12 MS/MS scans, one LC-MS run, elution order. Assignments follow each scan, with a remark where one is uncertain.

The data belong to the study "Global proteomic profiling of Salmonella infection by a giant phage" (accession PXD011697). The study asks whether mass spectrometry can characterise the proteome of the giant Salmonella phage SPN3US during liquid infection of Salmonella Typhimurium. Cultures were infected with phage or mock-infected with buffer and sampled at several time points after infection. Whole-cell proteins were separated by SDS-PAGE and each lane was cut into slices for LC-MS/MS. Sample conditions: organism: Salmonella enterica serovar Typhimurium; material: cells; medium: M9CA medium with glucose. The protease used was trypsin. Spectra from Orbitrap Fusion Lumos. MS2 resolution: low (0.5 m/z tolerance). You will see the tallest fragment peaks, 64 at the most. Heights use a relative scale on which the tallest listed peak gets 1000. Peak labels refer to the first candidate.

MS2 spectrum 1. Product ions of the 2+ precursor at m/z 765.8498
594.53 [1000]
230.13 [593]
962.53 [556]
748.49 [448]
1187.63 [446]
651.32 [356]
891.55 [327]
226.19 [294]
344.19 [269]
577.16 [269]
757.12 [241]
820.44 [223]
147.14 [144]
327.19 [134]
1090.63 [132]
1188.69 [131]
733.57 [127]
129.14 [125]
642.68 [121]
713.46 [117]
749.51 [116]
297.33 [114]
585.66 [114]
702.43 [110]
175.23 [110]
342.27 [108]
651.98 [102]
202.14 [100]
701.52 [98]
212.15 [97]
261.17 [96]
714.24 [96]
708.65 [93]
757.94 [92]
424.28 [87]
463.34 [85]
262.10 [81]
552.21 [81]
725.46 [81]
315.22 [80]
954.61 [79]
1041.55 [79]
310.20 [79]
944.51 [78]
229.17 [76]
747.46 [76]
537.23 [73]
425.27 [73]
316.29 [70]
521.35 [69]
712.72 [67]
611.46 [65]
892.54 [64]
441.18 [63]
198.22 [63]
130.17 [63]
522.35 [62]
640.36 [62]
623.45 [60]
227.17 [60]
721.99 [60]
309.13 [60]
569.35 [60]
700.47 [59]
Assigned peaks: 147.14: y1 +K, 733.57: y5, 820.44: y6 +S, 891.55: y7 +A, 962.53: y8 +A, 1090.63: y9 +Q, 1187.63: y10 +P, 594.53: y10^2+, 651.32: y11^2+ +N, 230.13: b2 +ND, 344.19: b3 +N, 441.18: b4 +P, 569.35: b5 +Q, 640.36: b6 +A, 954.61: b9 +ASR, 129.14: y1-H2O, 944.51: y8-H2O, 212.15: b2-H2O, 327.19: b3-NH3, 424.28: b4-NH3, 552.21: b5-NH3, 202.14: a2, 757.12: p-H2O^2+, 892.54: y7 isotope, 1188.69: y10 isotope
Suggested sequence: NDNPQAASRPW(+31.99)DK
Confidence in the match: 0.90
Alternatives: -
Mods: dioxidation on W11

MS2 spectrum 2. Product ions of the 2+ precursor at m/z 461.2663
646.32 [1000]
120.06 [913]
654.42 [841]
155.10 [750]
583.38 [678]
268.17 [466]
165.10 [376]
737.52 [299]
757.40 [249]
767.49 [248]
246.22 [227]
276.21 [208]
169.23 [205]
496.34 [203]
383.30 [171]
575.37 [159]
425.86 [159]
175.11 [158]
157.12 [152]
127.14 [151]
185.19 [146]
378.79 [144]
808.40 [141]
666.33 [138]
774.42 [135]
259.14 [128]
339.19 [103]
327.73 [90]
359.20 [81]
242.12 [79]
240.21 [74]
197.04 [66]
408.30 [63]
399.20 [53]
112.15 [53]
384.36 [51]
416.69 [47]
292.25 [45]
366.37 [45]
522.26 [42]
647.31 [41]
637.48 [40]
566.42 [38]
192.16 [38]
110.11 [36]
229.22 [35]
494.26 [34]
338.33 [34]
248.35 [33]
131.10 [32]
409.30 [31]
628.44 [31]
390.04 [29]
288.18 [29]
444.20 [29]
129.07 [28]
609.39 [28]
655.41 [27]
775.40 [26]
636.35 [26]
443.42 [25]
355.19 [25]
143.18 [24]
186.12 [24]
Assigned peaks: 175.11: y1 +R, 246.22: y2 +A, 383.30: y3 +H, 496.34: y4 +L, 583.38: y5 +S, 292.25: y5^2+, 654.42: y6 +A, 327.73: y6^2+, 767.49: y7 +L, 155.10: b2 +(+26.02)-AG, 268.17: b3 +L, 339.19: b4 +A, 157.12: y1-H2O, 229.22: y2-NH3, 566.42: y5-NH3, 636.35: y6-H2O, 408.30: b5-H2O, 127.14: a2, 240.21: a3, 110.11: immonium H, 655.41: y6 isotope
Suggested sequence: (+26.02)-AGLASLHAR
Confidence in the match: 0.85
Alternatives: none of these [0.15]
Mods: an acetaldehyde adduct on the N-terminus

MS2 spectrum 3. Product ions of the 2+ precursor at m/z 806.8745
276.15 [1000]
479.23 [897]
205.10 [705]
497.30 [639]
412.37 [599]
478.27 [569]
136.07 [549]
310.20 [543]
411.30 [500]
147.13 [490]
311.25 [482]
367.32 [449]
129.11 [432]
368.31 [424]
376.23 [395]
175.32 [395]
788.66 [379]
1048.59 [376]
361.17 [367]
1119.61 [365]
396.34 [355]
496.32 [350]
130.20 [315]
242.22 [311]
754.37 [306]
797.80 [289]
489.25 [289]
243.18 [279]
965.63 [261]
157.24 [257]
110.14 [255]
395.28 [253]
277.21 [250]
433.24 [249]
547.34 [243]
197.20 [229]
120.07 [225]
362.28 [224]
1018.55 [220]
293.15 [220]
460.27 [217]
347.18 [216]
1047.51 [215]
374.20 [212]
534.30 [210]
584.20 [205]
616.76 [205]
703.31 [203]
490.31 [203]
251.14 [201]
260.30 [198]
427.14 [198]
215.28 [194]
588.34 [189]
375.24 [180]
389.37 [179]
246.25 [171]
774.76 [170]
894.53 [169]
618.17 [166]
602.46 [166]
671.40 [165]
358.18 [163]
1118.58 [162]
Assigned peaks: 175.32: y1 +R, 246.25: y2 +A, 460.27: y4 +TL, 588.34: y5 +Q, 703.31: y6 +D, 205.10: b2 +FG, 157.24: y1-H2O
Suggested sequence: FGDM(+15.99)GASQVDQTLAR isolated at M+1
Confidence in the match: 0.70
Alternatives: none of these [0.30]

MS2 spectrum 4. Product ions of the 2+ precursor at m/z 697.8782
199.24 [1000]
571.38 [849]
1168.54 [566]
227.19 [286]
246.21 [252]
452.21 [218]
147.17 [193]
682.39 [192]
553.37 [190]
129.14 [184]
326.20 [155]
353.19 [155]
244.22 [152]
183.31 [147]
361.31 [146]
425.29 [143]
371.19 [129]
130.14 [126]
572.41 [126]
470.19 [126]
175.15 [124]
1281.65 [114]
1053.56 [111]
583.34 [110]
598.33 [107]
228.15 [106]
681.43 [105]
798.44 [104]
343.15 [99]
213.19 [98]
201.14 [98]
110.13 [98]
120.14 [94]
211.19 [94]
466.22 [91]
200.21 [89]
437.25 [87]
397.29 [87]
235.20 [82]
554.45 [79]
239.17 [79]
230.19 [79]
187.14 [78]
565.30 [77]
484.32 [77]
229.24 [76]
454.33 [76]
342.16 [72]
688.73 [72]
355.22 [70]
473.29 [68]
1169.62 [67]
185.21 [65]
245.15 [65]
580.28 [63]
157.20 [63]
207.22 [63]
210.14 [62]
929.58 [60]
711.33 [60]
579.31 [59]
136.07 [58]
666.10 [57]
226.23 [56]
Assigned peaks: 147.17: y1 +K, 246.21: y2 +V, 361.31: y3 +D, 571.38: y5 +PL, 798.44: y7 +VQ, 1053.56: y10 +N(-17.03)GT, 1168.54: y11 +D, 1281.65: y12 +L, 227.19: b2 +IL, 342.16: b3 +D, 129.14: y1-H2O, 343.15: y3-H2O, 553.37: y5-H2O, 681.43: y6-H2O, 682.39: y6-NH3, 210.14: b2-NH3, 579.31: b6-H2O, 580.28: b6-NH3, 199.24: a2, 554.45: y5-H2O isotope, 572.41: y5 isotope, 1169.62: y11 isotope
Suggested sequence: ILDN(-17.03)GTVQPLDVK
Confidence in the match: 0.75
Alternatives: none of these [0.25]

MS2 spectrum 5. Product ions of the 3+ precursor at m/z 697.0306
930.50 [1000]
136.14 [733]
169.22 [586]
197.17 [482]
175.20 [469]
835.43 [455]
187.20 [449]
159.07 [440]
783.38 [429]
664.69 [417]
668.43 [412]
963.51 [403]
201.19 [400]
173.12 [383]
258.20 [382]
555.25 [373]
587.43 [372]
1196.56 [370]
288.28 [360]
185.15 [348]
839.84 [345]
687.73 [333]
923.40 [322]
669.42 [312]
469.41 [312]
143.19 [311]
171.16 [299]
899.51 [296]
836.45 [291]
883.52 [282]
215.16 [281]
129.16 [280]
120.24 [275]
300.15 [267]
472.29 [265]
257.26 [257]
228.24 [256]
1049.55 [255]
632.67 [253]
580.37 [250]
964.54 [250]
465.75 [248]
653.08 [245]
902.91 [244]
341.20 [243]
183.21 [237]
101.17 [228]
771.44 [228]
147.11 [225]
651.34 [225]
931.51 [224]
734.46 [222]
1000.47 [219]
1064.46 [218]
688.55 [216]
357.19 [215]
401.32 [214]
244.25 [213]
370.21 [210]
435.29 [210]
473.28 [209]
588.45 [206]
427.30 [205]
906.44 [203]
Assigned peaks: 175.20: y1 +R, 288.28: y2 +L, 401.32: y3 +I, 201.19: y3^2+, 472.29: y4 +A, 587.43: y5 +D, 734.46: y6 +M(+15.99), 835.43: y7 +T, 906.44: y8 +A, 963.51: y9 +G, 1064.46: y10 +T, 171.16: b2 +VA, 427.30: b5 +QGA, 555.25: b6 +Q, 668.43: b7 +L, 651.34: b7-NH3, 143.19: a2, 836.45: y7 isotope, 964.54: y9 isotope
Suggested sequence: VAQGAQLVQETGATM(+15.99)DAILR isolated at M+1
Confidence in the match: 0.99
Alternatives: -
Mods: oxidation on M15

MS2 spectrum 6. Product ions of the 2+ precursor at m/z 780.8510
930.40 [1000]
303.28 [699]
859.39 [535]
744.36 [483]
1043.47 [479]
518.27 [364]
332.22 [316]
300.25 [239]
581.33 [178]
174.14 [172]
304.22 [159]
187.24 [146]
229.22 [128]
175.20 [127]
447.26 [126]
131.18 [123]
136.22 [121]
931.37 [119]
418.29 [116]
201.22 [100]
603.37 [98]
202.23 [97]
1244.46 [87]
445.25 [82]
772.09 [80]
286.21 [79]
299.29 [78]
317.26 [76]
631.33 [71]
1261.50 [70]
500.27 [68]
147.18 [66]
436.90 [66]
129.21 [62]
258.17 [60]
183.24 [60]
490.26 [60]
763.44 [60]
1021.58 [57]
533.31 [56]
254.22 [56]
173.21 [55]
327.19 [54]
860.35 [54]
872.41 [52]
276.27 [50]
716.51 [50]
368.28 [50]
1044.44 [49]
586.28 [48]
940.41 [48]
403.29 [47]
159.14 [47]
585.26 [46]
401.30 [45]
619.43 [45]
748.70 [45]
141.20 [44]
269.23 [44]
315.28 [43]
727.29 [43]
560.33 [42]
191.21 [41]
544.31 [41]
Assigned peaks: 175.20: y1 +R, 303.28: y2 +Q, 418.29: y3 +D, 581.33: y4 +Y, 744.36: y5 +Y, 859.39: y6 +D, 930.40: y7 +A, 1043.47: y8 +L, 187.24: b2 +AD, 300.25: b3 +L, 518.27: b4 +W(+31.99), 631.33: b5 +L, 286.21: y2-NH3, 401.30: y3-NH3, 727.29: y5-NH3, 500.27: b4-H2O, 159.14: a2, 490.26: a4, 603.37: a5, 772.09: p-H2O^2+, 136.22: immonium Y, 860.35: y6 isotope, 931.37: y7 isotope, 1044.44: y8 isotope
Suggested sequence: ADLW(+31.99)LADYYDQR
Confidence in the match: 0.90
Alternatives: -
Mods: dioxidation on W4

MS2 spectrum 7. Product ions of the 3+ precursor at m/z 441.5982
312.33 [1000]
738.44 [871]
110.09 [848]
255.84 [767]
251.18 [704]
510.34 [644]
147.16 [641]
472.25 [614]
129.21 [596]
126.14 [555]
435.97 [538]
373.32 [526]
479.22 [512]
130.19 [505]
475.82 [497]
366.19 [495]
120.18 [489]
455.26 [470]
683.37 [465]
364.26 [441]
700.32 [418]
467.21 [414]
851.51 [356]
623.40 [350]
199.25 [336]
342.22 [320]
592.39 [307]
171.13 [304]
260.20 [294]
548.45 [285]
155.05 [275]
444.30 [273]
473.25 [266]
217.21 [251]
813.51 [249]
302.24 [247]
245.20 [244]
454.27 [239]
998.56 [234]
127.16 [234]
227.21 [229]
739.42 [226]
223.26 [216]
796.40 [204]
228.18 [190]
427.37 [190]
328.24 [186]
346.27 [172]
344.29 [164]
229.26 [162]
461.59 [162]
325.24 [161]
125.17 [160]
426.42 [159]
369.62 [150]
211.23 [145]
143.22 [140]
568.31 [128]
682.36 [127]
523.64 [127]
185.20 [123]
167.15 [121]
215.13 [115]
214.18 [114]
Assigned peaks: 147.16: y1 +K, 260.20: y2 +L, 373.32: y3 +L, 510.34: y4 +H, 255.84: y4^2+, 623.40: y5 +L, 312.33: y5^2+, 738.44: y6 +D, 369.62: y6^2+, 851.51: y7 +I, 426.42: y7^2+, 998.56: y8 +F, 548.45: y9^2+ +P, 366.19: y9^3+, 171.13: b1 +(+42.01)-K, 325.24: b3 +GP, 472.25: b4 +F, 700.32: b6 +ID, 813.51: b7 +L, 475.82: b8^2+ +H, 454.27: b4-H2O, 455.26: b4-NH3, 682.36: b6-H2O, 796.40: b7-NH3, 444.30: a4, 435.97: p-H2O^3+, 110.09: immonium H, 120.18: immonium F, 473.25: b4 isotope, 739.42: y6 isotope
Suggested sequence: (+42.01)-KGPFIDLHLLK
Confidence in the match: 0.90
Alternatives: -
Mods: acetylation on the N-terminus

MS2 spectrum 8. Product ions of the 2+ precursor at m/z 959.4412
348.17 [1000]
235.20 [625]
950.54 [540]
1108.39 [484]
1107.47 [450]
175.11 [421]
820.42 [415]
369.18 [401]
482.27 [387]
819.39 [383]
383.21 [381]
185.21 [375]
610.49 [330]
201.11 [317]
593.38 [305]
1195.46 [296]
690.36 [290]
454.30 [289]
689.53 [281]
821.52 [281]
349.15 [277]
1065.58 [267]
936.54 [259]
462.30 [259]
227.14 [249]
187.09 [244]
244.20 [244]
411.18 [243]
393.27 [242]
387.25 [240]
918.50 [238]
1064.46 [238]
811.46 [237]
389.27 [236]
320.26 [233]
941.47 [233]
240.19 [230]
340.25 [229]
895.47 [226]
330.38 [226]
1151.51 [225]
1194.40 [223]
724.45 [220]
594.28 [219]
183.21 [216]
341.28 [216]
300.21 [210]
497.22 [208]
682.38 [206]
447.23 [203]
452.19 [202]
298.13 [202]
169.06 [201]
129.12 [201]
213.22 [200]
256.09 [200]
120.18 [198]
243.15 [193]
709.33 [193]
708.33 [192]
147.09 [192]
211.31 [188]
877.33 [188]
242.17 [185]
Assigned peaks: 175.11: y1 +R, 393.27: y3 +AF, 593.38: y5 +AE, 708.33: y6 +D, 821.52: y7 +I, 936.54: y8 +D, 1064.46: y10 +GA, 1151.51: y11 +S, 235.20: b2 +M(+15.99)S, 348.17: b3 +L, 447.23: b4 +V, 690.36: y6-H2O, 918.50: y8-H2O, 320.26: a3, 120.18: immonium F
Suggested sequence: M(+15.99)SLVGDFSGADIDAEAFR isolated at M+1
Confidence in the match: 0.99
Alternatives: -
Mods: oxidation on M1

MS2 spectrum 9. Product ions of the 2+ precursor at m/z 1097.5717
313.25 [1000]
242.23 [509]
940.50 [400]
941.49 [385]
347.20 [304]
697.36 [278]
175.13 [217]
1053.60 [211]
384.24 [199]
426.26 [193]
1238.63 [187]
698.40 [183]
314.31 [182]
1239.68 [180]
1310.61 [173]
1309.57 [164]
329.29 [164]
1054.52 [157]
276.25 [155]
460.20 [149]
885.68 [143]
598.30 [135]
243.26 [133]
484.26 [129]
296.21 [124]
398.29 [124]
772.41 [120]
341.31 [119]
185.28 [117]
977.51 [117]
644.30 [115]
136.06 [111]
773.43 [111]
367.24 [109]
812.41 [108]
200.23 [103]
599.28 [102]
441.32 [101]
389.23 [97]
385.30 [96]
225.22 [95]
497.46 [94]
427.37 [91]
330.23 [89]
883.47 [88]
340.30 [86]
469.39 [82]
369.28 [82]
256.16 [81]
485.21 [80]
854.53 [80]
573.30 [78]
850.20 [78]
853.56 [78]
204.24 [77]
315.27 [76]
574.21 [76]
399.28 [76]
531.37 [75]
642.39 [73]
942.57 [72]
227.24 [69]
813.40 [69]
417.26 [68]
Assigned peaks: 175.13: y1 +R, 276.25: y2 +T, 347.20: y3 +A, 484.26: y4 +H, 598.30: y5 +N, 697.36: y6 +V, 812.41: y7 +D, 883.47: y8 +A, 940.50: y9 +G, 1053.60: y10 +I, 1238.63: y12 +GQ, 1309.57: y13 +A, 242.23: b2 +IQ, 313.25: b3 +A, 426.26: b4 +L, 497.46: b5 +A, 772.41: b7 +GW(+31.99), 329.29: y3-H2O, 225.22: b2-NH3, 296.21: b3-NH3, 398.29: a4, 469.39: a5, 813.40: y7 isotope, 1054.52: y10 isotope, 1239.68: y12 isotope
Suggested sequence: IQALAGW(+31.99)IAGQIGADVNHATR
Confidence in the match: 0.85
Alternatives: none of these [0.15]
Mods: dioxidation on W7

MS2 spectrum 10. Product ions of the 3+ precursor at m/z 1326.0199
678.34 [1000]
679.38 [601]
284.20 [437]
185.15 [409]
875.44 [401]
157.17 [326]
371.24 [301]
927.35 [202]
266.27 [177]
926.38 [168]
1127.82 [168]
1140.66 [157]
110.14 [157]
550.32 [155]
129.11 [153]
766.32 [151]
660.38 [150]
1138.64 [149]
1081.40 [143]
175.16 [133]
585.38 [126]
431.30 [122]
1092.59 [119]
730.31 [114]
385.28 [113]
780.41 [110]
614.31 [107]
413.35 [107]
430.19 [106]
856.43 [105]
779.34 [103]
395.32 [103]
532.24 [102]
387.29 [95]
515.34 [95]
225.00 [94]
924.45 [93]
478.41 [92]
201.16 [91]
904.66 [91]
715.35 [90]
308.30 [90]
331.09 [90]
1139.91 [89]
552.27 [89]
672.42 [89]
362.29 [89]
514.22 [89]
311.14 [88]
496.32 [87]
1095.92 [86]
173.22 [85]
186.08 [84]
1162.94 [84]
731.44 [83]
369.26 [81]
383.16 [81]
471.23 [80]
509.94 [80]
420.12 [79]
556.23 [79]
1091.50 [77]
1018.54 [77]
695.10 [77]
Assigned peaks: 371.24: y3 +SHK, 678.34: y6 +PPL, 779.34: y7 +T, 1138.64: y10 +PDF, 185.15: b2 +AI, 385.28: b4 +VT, 614.31: b6 +ND, 1018.54: b10, 1081.40: b21^2+, 129.11: y1-H2O, 660.38: y6-H2O, 157.17: a2, 266.27: b3-H2O or y2-H2O, 284.20: y2 or b3, 110.14: immonium H
Suggested sequence: AIVTNDSGLM(+15.99)HVAAALDRPLVALYGPSSPDFTPPLSHK isolated at M+2
Confidence in the match: 0.90
Alternatives: -
Mods: oxidation on M10

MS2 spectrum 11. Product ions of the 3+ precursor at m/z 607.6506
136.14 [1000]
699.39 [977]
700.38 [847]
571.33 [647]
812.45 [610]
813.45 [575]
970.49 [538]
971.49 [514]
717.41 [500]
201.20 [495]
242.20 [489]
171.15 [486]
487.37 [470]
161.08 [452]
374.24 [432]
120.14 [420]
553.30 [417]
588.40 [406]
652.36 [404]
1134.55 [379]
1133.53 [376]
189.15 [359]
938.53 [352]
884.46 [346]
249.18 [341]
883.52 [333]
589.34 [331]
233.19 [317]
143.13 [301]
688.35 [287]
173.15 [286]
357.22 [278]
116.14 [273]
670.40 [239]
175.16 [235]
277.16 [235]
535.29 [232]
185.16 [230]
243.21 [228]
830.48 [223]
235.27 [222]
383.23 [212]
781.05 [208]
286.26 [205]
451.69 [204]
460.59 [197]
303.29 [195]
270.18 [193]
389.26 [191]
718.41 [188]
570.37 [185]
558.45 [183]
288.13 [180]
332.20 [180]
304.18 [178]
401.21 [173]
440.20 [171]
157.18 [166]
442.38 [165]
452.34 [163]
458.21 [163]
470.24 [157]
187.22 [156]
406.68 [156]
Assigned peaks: none
Suggested sequence: unassigned

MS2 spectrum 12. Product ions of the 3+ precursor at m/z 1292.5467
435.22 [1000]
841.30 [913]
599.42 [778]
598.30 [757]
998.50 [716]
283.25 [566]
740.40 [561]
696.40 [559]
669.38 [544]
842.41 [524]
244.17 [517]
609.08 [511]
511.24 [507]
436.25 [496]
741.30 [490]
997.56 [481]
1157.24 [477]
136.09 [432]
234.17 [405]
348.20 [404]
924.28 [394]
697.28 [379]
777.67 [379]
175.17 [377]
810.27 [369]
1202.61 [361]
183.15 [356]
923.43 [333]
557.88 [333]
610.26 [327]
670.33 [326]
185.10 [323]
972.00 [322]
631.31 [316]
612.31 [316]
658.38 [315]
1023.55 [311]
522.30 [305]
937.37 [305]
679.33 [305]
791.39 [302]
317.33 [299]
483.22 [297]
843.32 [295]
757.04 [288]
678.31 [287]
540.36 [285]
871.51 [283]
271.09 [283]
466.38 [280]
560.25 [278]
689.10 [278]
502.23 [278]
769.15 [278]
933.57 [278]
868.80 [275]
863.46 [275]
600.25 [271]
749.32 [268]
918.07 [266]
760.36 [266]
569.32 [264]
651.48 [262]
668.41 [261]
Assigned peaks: 234.17: y2 +SK, 348.20: y3 +N, 435.22: y4 +S, 598.30: y5 +Y, 669.38: y6 +A, 740.40: y7 +A, 841.30: y8 +T, 997.56: y10 +GV, 244.17: b2 +N(+0.98)Q, 810.27: b7, 791.39: b15^2+, 136.09: immonium Y, 842.41: y8 isotope
Suggested sequence: N(+0.98)QDNHSINSQNGDGVGYTM(+15.99)AYEFDGFGVTAAYSNSK
Confidence in the match: 0.65
Alternatives: NQ(+0.98)DNHSINSQNGDGVGYTM(+15.99)AYEFDGFGVTAAYSNSK [0.10]; none of these [0.25]
The site of the modification is ambiguous.